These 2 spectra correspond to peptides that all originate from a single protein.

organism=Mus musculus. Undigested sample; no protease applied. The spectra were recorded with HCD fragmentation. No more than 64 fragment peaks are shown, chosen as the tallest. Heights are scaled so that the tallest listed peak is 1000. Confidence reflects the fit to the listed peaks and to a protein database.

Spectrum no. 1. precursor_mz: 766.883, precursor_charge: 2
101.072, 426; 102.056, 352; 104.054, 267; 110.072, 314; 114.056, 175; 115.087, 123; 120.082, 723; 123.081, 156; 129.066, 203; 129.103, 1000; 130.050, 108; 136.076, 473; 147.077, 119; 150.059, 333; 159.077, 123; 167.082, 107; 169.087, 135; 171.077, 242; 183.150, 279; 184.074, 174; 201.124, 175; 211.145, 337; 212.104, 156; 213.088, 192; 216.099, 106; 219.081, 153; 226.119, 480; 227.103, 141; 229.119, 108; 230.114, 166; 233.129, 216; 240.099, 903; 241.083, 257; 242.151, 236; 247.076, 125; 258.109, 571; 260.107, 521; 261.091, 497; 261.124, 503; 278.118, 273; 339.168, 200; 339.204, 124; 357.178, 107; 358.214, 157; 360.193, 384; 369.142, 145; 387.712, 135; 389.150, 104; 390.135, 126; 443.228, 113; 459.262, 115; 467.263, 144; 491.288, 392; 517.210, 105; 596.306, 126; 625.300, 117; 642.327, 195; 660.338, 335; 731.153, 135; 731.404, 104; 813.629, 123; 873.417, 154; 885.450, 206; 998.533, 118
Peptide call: PLFTSNPQLQEQM
Confidence in the match: 0.99
Interpreted peaks:
150.059 y1
278.118 y2
873.417 y7
211.145 b2
358.214 b3
459.262 b4
660.338 b6
885.450 b8
998.533 b9
260.107 y2-H2O
261.091 y2-NH3
389.150 y3-H2O
390.135 y3-NH3
517.210 y4-H2O
642.327 b6-H2O
183.150 a2
339.204 int. PQL
467.263 int. PQLQ
596.306 int. PQLQE
101.072 Q immonium
102.056 E immonium
104.054 M immonium
120.082 F immonium

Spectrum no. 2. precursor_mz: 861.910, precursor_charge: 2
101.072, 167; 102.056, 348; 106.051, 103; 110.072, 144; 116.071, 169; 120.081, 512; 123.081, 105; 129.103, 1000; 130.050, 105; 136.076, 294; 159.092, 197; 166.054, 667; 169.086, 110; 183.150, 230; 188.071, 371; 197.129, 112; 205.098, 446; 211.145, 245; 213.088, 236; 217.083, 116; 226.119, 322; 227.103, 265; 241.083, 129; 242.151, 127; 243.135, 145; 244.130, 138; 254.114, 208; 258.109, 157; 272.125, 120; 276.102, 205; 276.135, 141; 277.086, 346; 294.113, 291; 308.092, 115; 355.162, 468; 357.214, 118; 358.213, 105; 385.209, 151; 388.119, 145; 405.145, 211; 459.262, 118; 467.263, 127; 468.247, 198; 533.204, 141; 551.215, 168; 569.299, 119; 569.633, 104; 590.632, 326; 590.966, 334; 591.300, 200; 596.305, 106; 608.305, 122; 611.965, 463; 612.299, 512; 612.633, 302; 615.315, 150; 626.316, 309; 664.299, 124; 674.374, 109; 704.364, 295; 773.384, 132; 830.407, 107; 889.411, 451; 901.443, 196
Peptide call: SSPLFTSNPQLQEQM(+15.99)
Confidence in the match: 0.99
Interpreted peaks:
166.054 y1
294.113 y2
551.215 y4
664.299 y5
889.411 y7
272.125 b3
385.209 b4
276.102 y2-H2O
277.086 y2-NH3
405.145 y3-H2O
533.204 y4-H2O
254.114 b3-H2O
615.315 b6-H2O
244.130 a3
357.214 a4
358.213 int. PLF
459.262 int. PLFT
467.263 int. PQLQ
596.305 int. PQLQE
101.072 Q immonium
102.056 E immonium
120.081 F immonium

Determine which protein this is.
Ubiquilin-2 (Ubqln2, Q9QZM0).

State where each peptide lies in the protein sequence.
SSPLFTSNPQLQEQM (426-440), PLFTSNPQLQEQM (428-440).

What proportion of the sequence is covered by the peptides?
Coverage 2% (15/638 residues).